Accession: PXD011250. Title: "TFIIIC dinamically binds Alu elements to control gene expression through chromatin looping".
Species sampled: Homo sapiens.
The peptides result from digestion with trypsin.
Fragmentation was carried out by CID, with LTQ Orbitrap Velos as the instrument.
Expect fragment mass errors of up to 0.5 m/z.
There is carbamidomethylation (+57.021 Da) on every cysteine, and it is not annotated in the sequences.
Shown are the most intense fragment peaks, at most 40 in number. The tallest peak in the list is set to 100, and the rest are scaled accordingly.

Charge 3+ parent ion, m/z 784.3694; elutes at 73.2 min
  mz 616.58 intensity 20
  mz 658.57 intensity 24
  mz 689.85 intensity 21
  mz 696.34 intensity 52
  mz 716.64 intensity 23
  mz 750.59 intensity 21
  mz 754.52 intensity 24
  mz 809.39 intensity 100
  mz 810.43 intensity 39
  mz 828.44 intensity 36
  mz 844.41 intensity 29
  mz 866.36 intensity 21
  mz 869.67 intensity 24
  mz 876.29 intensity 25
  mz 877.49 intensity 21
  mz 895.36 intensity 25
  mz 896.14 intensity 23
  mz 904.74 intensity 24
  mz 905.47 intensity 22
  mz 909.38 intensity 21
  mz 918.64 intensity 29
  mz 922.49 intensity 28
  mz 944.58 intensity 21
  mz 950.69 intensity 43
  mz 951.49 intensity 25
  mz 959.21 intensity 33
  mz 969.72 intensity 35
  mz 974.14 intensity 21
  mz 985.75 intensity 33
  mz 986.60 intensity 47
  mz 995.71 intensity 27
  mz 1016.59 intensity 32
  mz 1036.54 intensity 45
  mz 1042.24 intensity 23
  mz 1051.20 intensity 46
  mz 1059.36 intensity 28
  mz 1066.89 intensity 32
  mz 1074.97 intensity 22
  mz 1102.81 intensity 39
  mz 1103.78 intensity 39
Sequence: SYYEAN[+0.9840]DVTSAINIIDEAFSK
Reliability: 0.85
Modified residues: deamidation on N6; Mass error: +0.5 ppm; Matched intensity: 45%; Bonds covered: 10 of 20; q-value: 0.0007; Protein match: General transcription factor 3C polypeptide 3 (GTF3C3, Q9Y5Q9); Position in protein: 299-319; Residues whose order the peaks leave open: S1-Y2, E4-A5, N6-D7, V8-I12, D16-E17, A18-S20
Marked peaks: 658.57 -> b(12)^2; 696.34 -> y(6); 754.52 -> y(14)^2; 809.39 -> y(7); 810.43 -> y(7) iso1; 828.44 -> b(15)^2; 844.41 -> b(7); 869.67 -> y(16)^2; 922.49 -> y(8); 950.69 -> b(17)^2; 969.72 -> y(18)^2; 1036.54 -> y(9); 1051.20 -> y(19)^2; 1102.81 -> b(20)^2